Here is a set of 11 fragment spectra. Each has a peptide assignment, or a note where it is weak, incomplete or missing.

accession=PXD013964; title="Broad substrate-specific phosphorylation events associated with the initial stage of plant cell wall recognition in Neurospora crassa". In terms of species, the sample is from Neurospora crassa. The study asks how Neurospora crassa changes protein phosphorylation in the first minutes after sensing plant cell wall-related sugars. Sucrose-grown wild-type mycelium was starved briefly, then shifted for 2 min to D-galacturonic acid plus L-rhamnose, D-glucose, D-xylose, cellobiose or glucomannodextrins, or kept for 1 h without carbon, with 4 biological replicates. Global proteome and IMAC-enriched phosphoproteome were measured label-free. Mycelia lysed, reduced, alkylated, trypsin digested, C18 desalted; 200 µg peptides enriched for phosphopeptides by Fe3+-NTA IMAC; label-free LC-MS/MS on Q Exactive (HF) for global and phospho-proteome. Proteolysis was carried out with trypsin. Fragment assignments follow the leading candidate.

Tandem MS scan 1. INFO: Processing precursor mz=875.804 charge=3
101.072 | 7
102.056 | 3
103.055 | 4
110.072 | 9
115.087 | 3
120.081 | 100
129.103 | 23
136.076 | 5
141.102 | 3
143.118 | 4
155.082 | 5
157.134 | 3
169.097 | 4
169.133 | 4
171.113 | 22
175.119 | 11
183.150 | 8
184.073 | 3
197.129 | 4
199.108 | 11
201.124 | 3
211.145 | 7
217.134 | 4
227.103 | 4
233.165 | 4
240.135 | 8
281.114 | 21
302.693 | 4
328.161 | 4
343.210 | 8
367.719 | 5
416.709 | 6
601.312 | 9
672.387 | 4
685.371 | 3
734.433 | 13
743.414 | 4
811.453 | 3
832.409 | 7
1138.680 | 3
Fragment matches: 101.072 = imm. Q; 110.072 = imm. H; 120.081 = imm. F; 141.102 = internal-AP-CO; 155.082 = internal-PG; 169.097 = internal-AP; 169.133 = internal-PV-CO; 171.113 = a2; 175.119 = y1; 183.150 = internal-PL-CO; 197.129 = internal-PV; 199.108 = b2; 211.145 = internal-PL; 343.210 = y3; 367.719 = y7-H3PO4++; 416.709 = y7++; 672.387 = internal-PPVLQH; 734.433 = y7-H3PO4; 832.409 = y7
ID: TPPPVLQHPGLFDAPLIPPKS[Phospho]PAR 60%

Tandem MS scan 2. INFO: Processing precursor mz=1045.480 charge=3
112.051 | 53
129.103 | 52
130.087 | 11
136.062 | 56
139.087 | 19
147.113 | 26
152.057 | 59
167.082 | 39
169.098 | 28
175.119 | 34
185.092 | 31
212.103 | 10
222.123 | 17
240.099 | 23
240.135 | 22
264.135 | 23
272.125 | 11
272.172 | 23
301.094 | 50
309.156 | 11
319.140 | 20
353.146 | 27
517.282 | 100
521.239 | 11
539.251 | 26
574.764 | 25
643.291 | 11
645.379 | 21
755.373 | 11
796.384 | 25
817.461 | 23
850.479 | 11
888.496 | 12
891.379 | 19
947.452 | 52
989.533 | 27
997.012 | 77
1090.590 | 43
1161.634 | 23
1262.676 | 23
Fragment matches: 129.103 = y1-H2O; 130.087 = y1-NH3; 147.113 = y1; 240.135 = internal-PAA; 272.125 = internal-SSP; 517.282 = y4; 645.379 = y5; 817.461 = y7; 888.496 = y8; 989.533 = y9; 1090.590 = y10; 1161.634 = y11; 1262.676 = y12
ID: [Acetyl]-ASTS[Phospho]PPSTSSPAAMSSTTTTATTATAKPC[Carbamidomethyl]IK 25%; or [Acetyl]-ASTSPPSTSS[Phospho]PAAMSSTTTTATTATAKPC[Carbamidomethyl]IK 15%; or [Acetyl]-ASTSPPSTSSPAAMSS[Phospho]TTTTATTATAKPC[Carbamidomethyl]IK 10%; or [Acetyl]-ASTSPPSTSSPAAMS[Phospho]STTTTATTATAKPC[Carbamidomethyl]IK 5%
The peaks do not settle the modification site.

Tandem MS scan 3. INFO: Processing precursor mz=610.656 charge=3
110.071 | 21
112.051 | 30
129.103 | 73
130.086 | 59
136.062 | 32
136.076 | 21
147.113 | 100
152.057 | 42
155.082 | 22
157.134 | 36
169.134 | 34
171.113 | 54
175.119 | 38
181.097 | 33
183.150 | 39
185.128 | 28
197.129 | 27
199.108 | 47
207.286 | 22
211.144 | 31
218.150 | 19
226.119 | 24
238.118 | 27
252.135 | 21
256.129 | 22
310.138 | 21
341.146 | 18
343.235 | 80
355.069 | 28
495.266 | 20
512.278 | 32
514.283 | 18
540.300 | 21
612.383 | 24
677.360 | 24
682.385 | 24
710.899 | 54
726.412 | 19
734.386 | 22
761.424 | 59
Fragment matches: 129.103 = y1-H2O; 130.086 = y1-NH3; 147.113 = y1; 183.150 = a2; 211.144 = b2; 226.119 = internal-GPA; 238.118 = internal-PTG-H2O; 256.129 = internal-PTG; 343.235 = y3; 682.385 = y14-H3PO4++; 710.899 = y15-H3PO4++; 761.424 = y16-H3PO4++
ID: IPTGPAATSRPVS[Phospho]TAPVK 50%; or IPTGPAATSRPVST[Phospho]APVK 25%; or IPTGPAATS[Phospho]RPVSTAPVK 10%; or IPTGPAAT[Phospho]SRPVSTAPVK 5%
The peaks do not settle the modification site.
Protein match: GYF domain-containing protein (NCU09657, Q7S266)

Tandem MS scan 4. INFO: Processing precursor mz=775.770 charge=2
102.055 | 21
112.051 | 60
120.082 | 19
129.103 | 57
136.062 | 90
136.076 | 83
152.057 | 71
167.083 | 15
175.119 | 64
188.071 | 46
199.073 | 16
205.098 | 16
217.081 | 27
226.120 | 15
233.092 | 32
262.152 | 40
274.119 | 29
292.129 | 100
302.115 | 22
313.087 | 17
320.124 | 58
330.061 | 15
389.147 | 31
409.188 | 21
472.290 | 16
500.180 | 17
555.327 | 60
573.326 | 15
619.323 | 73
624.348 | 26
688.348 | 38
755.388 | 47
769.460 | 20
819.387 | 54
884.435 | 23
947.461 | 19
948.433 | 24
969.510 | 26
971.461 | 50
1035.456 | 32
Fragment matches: 102.055 = imm. E; 136.076 = imm. Y; 175.119 = y1; 262.152 = y2; 320.124 = b3-H3PO4; 409.188 = y3; 555.327 = y5-CH4SO; 619.323 = y5; 688.348 = y6-H3PO4; 819.387 = y7-H3PO4; 948.433 = y8-H3PO4; 1035.456 = y9-H3PO4
ID: SS[Phospho]YSEMS[Phospho]PLM[Oxidation]SR 70%; or S[Phospho]SYSEMS[Phospho]PLM[Oxidation]SR 25%
The peaks do not settle the modification site.
Protein match: Nitrogen metabolite repression protein nmr (nmr, P23762)

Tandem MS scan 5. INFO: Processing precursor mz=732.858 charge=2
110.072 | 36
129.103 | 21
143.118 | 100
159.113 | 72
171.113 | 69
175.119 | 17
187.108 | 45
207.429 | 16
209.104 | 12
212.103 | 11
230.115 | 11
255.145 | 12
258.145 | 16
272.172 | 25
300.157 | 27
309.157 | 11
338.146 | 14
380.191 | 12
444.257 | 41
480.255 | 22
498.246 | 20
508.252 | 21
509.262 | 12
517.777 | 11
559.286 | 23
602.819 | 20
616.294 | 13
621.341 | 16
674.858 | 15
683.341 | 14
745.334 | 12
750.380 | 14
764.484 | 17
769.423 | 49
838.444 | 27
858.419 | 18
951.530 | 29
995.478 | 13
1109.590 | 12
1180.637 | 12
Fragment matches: 159.113 = a2; 175.119 = y1; 187.108 = b2; 212.103 = internal-AGT-H2O; 230.115 = internal-AGT; 255.145 = y2-NH3; 258.145 = b3; 272.172 = y2; 444.257 = y4; 559.286 = y5; 769.423 = y7; 838.444 = y8-H3PO4; 951.530 = y9-H3PO4; 1109.590 = y11-H3PO4; 1180.637 = y12-H3PO4
ID: SVAGTLS[Phospho]PIDTAPR 99%
Share of listed intensity explained: 42%; Protein match: HbrB-like protein (NCU01542, Q7RWZ2)

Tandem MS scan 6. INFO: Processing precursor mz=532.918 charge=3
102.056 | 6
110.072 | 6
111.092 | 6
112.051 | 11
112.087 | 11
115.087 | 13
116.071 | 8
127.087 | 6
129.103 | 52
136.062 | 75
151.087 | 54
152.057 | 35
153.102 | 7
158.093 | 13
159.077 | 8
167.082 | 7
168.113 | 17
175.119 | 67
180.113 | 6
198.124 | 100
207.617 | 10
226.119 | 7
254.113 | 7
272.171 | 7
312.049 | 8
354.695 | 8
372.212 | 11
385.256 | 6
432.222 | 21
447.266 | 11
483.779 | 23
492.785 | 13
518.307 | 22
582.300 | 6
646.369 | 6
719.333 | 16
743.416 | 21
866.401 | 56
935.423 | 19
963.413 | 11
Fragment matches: 112.087 = imm. R-NH3; 158.093 = y1-NH3; 167.082 = b2-H3PO4; 175.119 = y1; 254.113 = b3-H3PO4; 372.212 = y7++; 447.266 = y4; 518.307 = y5; 646.369 = y6; 743.416 = y7
ID: S[Phospho]PSLNSSTPQASGKR 90%
Share of listed intensity explained: 22%; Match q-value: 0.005; Protein match: choline-phosphate cytidylyltransferase (NCU03880, Q7RXH0)

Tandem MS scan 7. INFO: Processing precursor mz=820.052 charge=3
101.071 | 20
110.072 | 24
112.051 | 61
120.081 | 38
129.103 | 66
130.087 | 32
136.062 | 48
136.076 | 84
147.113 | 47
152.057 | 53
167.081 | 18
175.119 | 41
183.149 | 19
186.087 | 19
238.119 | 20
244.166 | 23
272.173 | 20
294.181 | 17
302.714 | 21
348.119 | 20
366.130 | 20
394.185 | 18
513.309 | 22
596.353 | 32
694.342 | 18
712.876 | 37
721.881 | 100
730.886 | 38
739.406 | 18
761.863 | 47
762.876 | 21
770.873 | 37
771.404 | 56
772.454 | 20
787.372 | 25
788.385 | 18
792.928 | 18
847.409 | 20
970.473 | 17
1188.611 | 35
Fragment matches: 129.103 = y1-H2O; 130.087 = y1-NH3; 136.076 = imm. Y; 147.113 = y1; 348.119 = b3-H2O; 366.130 = b3; 792.928 = y16++; 1188.611 = y12
ID: YSDLNS[Phospho]NPSLVGGSNTGLANNRK 50%

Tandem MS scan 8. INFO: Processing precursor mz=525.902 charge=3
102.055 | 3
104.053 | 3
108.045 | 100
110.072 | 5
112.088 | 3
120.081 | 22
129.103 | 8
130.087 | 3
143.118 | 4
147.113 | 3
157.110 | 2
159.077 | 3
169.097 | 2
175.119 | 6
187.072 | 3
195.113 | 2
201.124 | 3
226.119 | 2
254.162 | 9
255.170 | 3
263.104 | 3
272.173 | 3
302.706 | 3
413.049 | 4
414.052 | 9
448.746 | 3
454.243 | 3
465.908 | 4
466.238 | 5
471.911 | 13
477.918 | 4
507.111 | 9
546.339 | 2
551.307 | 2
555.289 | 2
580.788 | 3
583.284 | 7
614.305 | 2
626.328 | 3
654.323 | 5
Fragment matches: 104.053 = imm. M; 112.088 = imm. R-NH3; 120.081 = imm. F; 157.110 = y1-H2O; 175.119 = y1; 254.162 = b2; 272.173 = y2; 614.305 = b6-H3PO4
ID: RPS[Phospho]FGSM[Oxidation]TGMRPR 35%; or RPS[Phospho]FGSMTGM[Oxidation]RPR 25%; or RPSFGS[Phospho]MTGM[Oxidation]RPR 20%; or RPSFGSMT[Phospho]GM[Oxidation]RPR 5%
The peaks do not settle the modification site.
Protein match: Stress response protein nst1 (nst1, Q7S8V3)

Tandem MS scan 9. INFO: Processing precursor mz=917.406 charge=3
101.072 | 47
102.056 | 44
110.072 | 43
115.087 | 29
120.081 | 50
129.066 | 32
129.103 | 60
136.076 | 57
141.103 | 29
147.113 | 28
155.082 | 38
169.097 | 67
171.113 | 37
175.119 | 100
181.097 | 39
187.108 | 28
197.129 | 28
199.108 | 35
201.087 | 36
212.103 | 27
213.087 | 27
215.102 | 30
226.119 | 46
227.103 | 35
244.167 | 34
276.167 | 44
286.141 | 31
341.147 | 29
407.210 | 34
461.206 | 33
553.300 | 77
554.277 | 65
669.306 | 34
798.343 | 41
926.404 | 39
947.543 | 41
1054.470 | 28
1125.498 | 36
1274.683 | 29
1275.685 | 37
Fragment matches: 101.072 = imm. Q; 102.056 = imm. E; 120.081 = imm. F; 129.066 = internal-AG; 136.076 = imm. Y; 141.103 = internal-PA-CO; 169.097 = internal-PA; 171.113 = internal-VA; 175.119 = y1; 187.108 = a2; 201.087 = internal-EA; 215.102 = b2; 276.167 = y2; 286.141 = b3; 407.210 = y3; 461.206 = internal-PAYE; 553.300 = b6-H3PO4; 554.277 = y4; 669.306 = y5; 798.343 = y6; 926.404 = y7; 1054.470 = y8; 1125.498 = y9
ID: VDAAT[Phospho]LPAYEAGSVAEAQQEDFMTR 50%; or VDAATLPAYEAGS[Phospho]VAEAQQEDFMTR 40%; or VDAATLPAY[Phospho]EAGSVAEAQQEDFMTR 5%
The peaks do not settle the modification site.
Protein match: Amino acid permease NAAP1 (pmg, Q1K4N1)

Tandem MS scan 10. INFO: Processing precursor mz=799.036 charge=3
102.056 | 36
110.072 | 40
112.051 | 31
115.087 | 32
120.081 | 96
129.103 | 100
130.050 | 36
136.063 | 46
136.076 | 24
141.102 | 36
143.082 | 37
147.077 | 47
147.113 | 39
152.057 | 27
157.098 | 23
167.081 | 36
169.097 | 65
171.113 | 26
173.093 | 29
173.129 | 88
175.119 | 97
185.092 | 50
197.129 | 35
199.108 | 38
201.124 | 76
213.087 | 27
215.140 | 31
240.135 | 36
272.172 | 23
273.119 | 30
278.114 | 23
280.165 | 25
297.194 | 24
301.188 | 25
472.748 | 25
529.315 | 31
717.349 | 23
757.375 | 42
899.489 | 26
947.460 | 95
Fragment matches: 115.087 = a2; 120.081 = imm. F; 143.082 = b2; 175.119 = y1; 273.119 = y2-NH3; 757.375 = y14++; 947.460 = y9
ID: AATPSLSSS[Phospho]PTRPDPASFSPADR 20%; or AAT[Phospho]PSLSSSPTRPDPASFSPADR 10%; or AATPS[Phospho]LSSSPTRPDPASFSPADR 10%; or AATPSLS[Phospho]SSPTRPDPASFSPADR 10%
The peaks do not settle the modification site.

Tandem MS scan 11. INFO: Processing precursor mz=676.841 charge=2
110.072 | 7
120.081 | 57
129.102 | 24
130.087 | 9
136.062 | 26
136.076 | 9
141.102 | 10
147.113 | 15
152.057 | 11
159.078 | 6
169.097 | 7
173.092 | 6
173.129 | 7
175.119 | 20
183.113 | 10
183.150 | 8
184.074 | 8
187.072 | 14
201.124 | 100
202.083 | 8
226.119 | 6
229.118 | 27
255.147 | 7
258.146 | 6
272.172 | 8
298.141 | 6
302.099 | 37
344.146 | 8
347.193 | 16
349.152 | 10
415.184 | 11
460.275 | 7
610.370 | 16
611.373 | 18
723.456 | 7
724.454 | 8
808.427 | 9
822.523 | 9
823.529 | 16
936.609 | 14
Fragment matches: 120.081 = imm. F; 129.102 = y1-H2O; 130.087 = y1-NH3; 147.113 = y1; 184.074 = internal-SN-H2O; 201.124 = a2; 202.083 = internal-SN; 229.118 = b2; 258.146 = y2-H2O; 344.146 = b3; 347.193 = y3; 349.152 = internal-SNF; 460.275 = y4; 808.427 = y7
ID: DLDSLSNFIAEK at M+1 85%
Share of listed intensity explained: 50%